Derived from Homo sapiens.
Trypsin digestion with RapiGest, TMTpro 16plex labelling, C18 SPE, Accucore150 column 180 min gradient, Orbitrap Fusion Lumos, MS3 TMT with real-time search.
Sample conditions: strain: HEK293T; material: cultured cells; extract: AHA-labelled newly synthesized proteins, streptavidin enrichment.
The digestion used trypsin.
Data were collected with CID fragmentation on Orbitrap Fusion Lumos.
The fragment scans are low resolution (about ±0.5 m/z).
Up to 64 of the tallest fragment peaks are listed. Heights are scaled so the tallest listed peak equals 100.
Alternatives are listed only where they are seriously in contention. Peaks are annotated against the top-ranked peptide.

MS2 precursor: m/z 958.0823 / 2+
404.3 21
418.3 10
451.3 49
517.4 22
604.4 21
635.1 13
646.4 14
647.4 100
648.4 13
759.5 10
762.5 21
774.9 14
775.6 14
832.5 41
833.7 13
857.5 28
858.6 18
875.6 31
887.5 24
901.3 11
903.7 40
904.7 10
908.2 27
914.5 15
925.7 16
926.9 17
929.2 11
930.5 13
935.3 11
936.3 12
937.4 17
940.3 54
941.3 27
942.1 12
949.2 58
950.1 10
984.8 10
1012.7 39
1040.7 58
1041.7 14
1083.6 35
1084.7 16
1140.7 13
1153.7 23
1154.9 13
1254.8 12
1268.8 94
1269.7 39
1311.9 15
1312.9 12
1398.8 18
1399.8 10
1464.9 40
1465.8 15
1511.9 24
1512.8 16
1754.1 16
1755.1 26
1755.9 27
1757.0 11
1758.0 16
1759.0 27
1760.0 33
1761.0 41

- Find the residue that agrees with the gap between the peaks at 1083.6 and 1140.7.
  Peak-to-peak difference 57.1; matches glycine (G), residue mass 57.0.

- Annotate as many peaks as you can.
  y1 451.3, y3 647.4, y4 775.6, y5 832.5, y6 903.7, y7 1040.7, y8 1153.7, y9 1254.8, y10 1311.9, y11 1398.8, y12 1511.9, b1 404.3, b2 517.4, b3 604.4, b5 762.5, b6 875.6, b7 1012.7, b8 1083.6, b9 1140.7, b10 1268.8, b10++ 635.1, b12 1464.9, b6-H2O 857.5, precursor-H2O++ 949.2, y3 13C 648.4, y5 13C 833.7, b6-H2O 13C 858.6, y6 13C 904.7, y7 13C 1041.7, b8 13C 1084.7, y8 13C 1154.9, b10 13C 1269.7, y10 13C 1312.9, y11 13C 1399.8, b12 13C 1465.8, y12 13C 1512.8

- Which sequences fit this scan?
  [TMTpro]-VLSGTIHAGQPVK[TMTpro] (secure)